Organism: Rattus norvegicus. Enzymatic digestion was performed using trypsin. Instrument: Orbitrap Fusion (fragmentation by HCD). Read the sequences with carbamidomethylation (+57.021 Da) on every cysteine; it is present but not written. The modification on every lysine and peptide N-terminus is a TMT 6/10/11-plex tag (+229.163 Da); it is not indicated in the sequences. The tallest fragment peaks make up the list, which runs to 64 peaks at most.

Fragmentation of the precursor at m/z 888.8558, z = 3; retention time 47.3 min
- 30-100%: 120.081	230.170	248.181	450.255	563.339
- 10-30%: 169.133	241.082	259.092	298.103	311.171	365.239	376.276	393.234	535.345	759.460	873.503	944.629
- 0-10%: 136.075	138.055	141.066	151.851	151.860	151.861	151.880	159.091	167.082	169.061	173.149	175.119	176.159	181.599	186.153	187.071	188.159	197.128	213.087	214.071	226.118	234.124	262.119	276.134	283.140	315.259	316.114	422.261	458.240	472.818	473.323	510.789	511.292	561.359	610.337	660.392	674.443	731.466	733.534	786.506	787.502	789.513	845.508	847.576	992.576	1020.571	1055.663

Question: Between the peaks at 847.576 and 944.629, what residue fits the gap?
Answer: The peaks are 97.053 apart, matching proline (P) with residue mass 97.053.

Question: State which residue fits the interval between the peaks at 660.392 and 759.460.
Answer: The gap amounts to 99.068; the matching residue is valine (V) at residue mass 99.068.

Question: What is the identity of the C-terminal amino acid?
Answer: K, that is, lysine.

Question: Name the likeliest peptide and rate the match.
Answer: YGLPVNFQAM(+15.99)LLQPNKK - 0.99

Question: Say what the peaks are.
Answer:
  230.170 tag ion
  563.339 b3
  450.255 b2
  120.081 imm(F)
  944.629 y4
  535.345 a3
  873.503 b6
  759.460 b5
  376.276 y1
  311.171 int. PVN
  393.234 b1
  365.239 a1
  169.133 int. PV-CO
  197.128 int. PV
  1020.571 b7
  473.323 y4++ iso1
  472.818 y4++
  234.124 int. NF-CO
  458.240 int. PVNF
  276.134 int. FQ
  731.466 a5
  845.508 a6
  136.075 imm(Y)
  262.119 int. NF
  847.576 y3
  1055.663 y5-NH3
  660.392 b4
  733.534 y2
  992.576 a7
  422.261 a2
  226.118 int. QP

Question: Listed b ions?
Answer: b1, b2, b3, b4, b5, b6 and b7.

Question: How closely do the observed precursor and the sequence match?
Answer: Expected m/z 888.8553; deviation +0.5 ppm.

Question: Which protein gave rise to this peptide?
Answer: V-type proton ATPase subunit C 1 (Atp6v1c1, Q5FVI6), residues 310 to 326 (other genes whose proteins hold it: 1).

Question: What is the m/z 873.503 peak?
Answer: m/z 873.503 is b6: the first 6 residues (YGLPVN), charge 1+.